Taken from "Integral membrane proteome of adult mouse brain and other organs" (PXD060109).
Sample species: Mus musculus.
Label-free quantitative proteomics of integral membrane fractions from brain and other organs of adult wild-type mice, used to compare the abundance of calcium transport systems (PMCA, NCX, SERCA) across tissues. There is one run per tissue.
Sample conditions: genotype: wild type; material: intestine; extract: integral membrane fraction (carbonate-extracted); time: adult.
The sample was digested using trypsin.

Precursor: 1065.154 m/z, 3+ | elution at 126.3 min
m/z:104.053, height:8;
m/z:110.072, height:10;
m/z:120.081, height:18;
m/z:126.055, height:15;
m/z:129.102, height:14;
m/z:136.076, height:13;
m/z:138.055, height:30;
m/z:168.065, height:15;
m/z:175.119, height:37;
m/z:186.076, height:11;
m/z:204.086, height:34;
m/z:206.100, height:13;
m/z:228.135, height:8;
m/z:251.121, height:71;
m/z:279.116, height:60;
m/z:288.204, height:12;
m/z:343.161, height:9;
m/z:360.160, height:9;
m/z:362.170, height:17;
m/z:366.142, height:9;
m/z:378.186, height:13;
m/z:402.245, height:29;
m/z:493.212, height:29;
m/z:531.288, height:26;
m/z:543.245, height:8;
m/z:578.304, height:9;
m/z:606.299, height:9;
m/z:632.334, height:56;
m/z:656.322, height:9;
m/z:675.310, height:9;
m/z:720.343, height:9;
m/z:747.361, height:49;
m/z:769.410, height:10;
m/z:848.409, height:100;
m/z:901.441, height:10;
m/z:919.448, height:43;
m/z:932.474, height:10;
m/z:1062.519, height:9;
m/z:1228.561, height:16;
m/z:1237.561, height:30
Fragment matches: 175.119 (y1); 288.204 (y2); 402.245 (y3); 531.288 (y4); 632.334 (y5); 747.361 (y6); 848.409 (y7); 919.448 (y8); 1237.561 (y21(2+)); 279.116 (b2); 378.186 (b3); 493.212 (b4); 606.299 (b5); 720.343 (b6); 1062.519 (b18(2+)); 901.441 (y8-H2O); 1228.561 (y21-H2O(2+)); 251.121 (a2); 578.304 (a5); 228.135 (internal LN); 343.161 (internal DLN); 362.170 (internal FVD); 656.322 (internal PDSDKI); 104.053 (Imm-M); 110.072 (Imm-H); 120.081 (Imm-F); 136.076 (Imm-Y)
Best match: MFVDLNPDSDKIIYSHFTC[+47.9847]ATDTENIR 75%
Measured neutral mass: 3192.440 Da